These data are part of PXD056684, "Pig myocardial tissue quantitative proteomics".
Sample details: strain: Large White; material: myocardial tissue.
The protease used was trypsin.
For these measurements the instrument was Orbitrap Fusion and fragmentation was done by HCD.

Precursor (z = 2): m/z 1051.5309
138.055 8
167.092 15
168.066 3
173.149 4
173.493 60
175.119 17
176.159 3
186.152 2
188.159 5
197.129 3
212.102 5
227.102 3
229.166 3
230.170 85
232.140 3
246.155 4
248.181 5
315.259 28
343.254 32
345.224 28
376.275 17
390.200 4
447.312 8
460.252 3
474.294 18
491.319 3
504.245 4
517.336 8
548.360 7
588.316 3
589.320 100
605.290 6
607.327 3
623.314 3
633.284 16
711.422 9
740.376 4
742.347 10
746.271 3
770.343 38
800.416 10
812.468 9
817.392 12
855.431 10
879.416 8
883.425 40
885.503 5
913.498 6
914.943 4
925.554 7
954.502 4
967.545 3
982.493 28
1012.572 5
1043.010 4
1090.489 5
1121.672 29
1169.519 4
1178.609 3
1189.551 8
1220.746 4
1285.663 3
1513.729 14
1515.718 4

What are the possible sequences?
{"[TMT6plex]-IMDPNIVGSEH[Carbamidomethyl]YDVAR": "good, 90%"}

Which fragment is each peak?
y1+ (175.119); whole tag (230.170); y2+ (246.155); a1+ (315.259); b1+ (343.254); y3+ (345.224); y4+ (460.252); b2+ (474.294); b3+ (589.320); y5+ (623.314); b11++ (740.376); b5+ (800.416); y6+ (817.392); b13++ (879.416); a6+ (885.503); b6+ (913.498); b7+ (1012.572); precursor-NH3++ (1043.010); y9+ (1090.489); y10+ (1189.551); b10+ (1285.663); y13+ (1513.729)